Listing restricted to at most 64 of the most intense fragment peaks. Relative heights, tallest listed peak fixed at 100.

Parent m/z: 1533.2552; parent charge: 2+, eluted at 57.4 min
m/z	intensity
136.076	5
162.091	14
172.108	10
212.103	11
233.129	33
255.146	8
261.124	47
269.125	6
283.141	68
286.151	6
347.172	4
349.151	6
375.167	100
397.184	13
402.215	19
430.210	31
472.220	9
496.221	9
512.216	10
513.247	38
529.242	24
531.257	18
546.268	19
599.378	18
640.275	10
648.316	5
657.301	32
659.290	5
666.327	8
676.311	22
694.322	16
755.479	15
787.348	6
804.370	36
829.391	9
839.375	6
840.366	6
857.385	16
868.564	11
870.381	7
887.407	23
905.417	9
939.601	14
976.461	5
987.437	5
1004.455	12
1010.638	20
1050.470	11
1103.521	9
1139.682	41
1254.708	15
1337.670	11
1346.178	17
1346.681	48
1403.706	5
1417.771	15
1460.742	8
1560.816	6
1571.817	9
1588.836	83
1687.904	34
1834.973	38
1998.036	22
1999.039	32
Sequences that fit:
* (+26.02)-YANPGQFTYYFVGNYDEAALRPLIEK: 0.85
Calculated mass: 3064.4971 Da | Precursor mass error: -0.4 ppm | Share of listed intensity explained: 80%
Peak labels:
mz,ion
599.378,y5
755.479,y6
868.564,y7
939.601,y8
1010.638,y9
1139.682,y10
1254.708,y11
1417.771,y12
1588.836,y14
1687.904,y15
1834.973,y16
1998.036,y17
1346.178,y23 2+
261.124,b2
375.167,b3
472.220,b4
529.242,b5
657.301,b6
804.370,b7
905.417,b8
1571.817,y14-NH3
1337.670,y23-NH3 2+
512.216,b5-NH3
640.275,b6-NH3
787.348,b7-NH3
887.407,b8-H2O
1050.470,b9-H2O
162.091,a1
233.129,a2
347.172,a3
212.103,int(NP)
269.125,int(NPG)
283.141,int(ANP)
397.184,int(NPGQ)
430.210,int(PGQF)
531.257,int(PGQFT)
694.322,int(PGQFTY)
136.076,imm Y
1346.681,y23 2+ iso1
1999.039,y17 iso1

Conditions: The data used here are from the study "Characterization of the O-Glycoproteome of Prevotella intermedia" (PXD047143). The sample was sourced from Prevotella intermedia ATCC 25611 = DSM 20706. Recorded for this sample: strain: ATCC 25611. Protein digestion was performed with trypsin. Measurements were performed with Orbitrap Fusion Lumos as the instrument.